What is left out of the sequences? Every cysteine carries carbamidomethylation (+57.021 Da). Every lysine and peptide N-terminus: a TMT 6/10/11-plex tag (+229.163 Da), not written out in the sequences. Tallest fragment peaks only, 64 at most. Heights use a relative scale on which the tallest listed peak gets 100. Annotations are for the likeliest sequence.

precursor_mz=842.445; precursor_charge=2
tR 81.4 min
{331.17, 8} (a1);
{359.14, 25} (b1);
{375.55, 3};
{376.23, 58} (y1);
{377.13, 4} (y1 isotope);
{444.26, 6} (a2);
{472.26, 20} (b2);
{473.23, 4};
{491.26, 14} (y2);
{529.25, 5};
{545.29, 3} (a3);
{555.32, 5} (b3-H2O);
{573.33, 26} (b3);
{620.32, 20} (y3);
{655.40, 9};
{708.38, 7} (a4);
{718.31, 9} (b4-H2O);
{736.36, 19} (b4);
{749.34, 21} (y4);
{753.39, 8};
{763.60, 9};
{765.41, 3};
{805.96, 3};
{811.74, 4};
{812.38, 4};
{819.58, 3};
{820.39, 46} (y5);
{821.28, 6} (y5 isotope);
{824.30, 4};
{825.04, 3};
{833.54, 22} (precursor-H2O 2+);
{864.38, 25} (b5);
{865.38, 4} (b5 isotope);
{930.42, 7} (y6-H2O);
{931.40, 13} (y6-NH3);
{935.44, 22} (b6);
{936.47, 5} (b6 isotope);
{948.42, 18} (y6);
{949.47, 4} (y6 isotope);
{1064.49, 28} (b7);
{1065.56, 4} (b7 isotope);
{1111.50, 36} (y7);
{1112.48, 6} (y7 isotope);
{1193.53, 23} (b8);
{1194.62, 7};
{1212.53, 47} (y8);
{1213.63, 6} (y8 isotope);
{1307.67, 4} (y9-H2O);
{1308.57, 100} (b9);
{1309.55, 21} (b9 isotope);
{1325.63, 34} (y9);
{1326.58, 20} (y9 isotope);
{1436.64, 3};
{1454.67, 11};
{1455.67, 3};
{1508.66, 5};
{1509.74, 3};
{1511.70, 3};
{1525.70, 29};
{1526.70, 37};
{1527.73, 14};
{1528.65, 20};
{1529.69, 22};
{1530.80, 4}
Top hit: ELTYQAEEDK
Conf.: 99%
Runners-up: none
Modified residues: only the fixed ones | Elemental formula: C68[13C]8H120N14[15N]2O26 | Theoretical neutral mass: 1682.8769 Da | Intensity explained: 77% | Backbone bonds with an ion: 9 of 9 | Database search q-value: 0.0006 | Protein match: Myosin, heavy chain 15 (Myh15, E9Q264) | Protein positions: 1840-1849 | Protein's organism: Mus musculus | Observed mass: 1682.875 Da

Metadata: Species: Mus musculus. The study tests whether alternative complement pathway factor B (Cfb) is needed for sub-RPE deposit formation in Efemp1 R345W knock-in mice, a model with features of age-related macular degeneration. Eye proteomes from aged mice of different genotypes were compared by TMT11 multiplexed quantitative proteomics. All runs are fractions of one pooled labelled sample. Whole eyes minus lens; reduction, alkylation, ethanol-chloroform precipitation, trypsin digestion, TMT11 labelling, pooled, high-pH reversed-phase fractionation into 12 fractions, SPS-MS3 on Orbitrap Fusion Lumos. The digest was prepared with trypsin. Peptides were fragmented with CID and the spectra were recorded on Orbitrap Fusion Lumos. The fragment scans are low resolution (about ±0.5 m/z).